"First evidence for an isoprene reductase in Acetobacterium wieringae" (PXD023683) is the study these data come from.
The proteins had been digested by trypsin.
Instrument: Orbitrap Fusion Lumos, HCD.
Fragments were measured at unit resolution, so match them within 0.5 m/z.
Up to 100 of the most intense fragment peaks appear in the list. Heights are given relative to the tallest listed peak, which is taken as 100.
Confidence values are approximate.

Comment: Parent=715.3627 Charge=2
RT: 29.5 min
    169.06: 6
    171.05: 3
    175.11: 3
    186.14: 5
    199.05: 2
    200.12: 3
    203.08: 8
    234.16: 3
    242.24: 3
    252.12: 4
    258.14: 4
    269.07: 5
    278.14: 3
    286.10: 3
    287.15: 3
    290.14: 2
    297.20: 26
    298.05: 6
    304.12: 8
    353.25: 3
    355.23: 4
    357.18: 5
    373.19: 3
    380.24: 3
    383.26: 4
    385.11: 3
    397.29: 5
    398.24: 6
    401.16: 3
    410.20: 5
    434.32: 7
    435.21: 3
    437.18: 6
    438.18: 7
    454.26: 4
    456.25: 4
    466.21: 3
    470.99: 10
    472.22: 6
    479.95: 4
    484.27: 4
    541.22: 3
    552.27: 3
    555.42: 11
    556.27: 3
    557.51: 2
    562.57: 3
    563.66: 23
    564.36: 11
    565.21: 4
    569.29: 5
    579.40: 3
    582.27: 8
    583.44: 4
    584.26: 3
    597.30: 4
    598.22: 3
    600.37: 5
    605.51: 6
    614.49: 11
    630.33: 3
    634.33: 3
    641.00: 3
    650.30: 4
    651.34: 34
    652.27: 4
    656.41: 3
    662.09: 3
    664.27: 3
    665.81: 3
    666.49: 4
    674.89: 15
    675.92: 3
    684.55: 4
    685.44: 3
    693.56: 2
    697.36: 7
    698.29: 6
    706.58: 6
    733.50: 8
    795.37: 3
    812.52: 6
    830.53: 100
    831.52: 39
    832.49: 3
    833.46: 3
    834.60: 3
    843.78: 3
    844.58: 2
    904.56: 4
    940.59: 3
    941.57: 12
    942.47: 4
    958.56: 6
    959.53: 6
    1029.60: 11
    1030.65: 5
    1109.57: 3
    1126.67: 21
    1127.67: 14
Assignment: SDTPAQPGLESLSK (near certain, 99%)
Modifications: none
Chemical formula: C60H100N16O24
Precursor error: +0.8 ppm
Matched intensity: 50%
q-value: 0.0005
Peak labels: 234.16 = y2, 434.32 = y4, 733.50 = y7, 830.53 = y8, 958.56 = y9, 1029.60 = y10, 1126.67 = y11, 563.66 = y11^2+, 614.49 = y12^2+, 203.08 = b2, 304.12 = b3, 401.16 = b4, 600.37 = b6, 697.36 = b7, 812.52 = y8-H2O, 940.59 = y9-H2O, 941.57 = y9-NH3, 470.99 = y9-H2O^2+, 286.10 = b3-H2O, 383.26 = b4-H2O, 454.26 = b5-H2O, 582.27 = b6-H2O, 175.11 = a2, 373.19 = a4, 435.21 = y4 13C, 831.52 = y8 13C, 942.47 = y9-NH3 13C, 1030.65 = y10 13C, 1127.67 = y11 13C